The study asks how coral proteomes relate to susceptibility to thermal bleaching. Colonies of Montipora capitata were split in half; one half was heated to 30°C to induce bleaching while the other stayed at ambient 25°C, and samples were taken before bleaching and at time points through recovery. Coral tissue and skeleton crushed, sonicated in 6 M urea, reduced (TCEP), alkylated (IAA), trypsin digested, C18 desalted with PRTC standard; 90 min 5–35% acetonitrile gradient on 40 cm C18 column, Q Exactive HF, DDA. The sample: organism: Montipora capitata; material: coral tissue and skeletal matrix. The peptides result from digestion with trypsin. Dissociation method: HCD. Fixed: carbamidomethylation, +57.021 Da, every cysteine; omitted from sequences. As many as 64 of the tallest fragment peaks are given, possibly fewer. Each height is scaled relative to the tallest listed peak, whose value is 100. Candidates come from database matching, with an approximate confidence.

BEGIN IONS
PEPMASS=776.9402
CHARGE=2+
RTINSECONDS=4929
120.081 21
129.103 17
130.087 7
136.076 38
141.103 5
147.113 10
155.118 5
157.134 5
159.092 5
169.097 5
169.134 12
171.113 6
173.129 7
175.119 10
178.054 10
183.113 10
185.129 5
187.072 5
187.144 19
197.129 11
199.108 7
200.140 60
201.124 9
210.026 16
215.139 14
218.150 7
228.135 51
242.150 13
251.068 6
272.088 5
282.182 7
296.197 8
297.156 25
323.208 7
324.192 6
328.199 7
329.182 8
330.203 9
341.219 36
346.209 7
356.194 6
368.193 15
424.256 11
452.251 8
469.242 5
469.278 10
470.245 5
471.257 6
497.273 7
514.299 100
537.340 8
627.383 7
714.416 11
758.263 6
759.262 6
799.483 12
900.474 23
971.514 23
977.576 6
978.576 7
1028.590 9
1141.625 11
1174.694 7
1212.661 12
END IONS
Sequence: NLLAGLAGESLPAQAK, 99%
Chemical formula: C68H117N19O22
Calculated monoisotopic mass: 1551.8621 Da
Intensity explained: 64%
Observed mass: 1551.866 Da
Labelled peaks: 514.299: y5+, 200.140: a2+, 228.135: b2+, 341.219: b3+, 297.156: internal PAQ, 900.474: y9+, 971.514: y10+, 129.103: y1-H2O+, 368.193: internal PAQA, 242.150: internal LAG, 1212.661: y13+, 1141.625: y12+, 714.416: y7+, 147.113: y1+, 469.278: b5+, 201.124: y2-NH3+, 329.182: y3-NH3+, 452.251: b5-NH3+, 328.199: y3-H2O+, 627.383: y6+, 346.209: y3+, 218.150: y2+, 323.208: b3-H2O+, 130.087: y1-NH3+, 497.273: y5-NH3+, 282.182: internal LPA, 171.113: internal GL, 324.192: b3-NH3+, 185.129: internal LA, 157.134: internal LA-CO, 169.097: internal PA, 141.103: internal PA-CO, 187.072: internal GE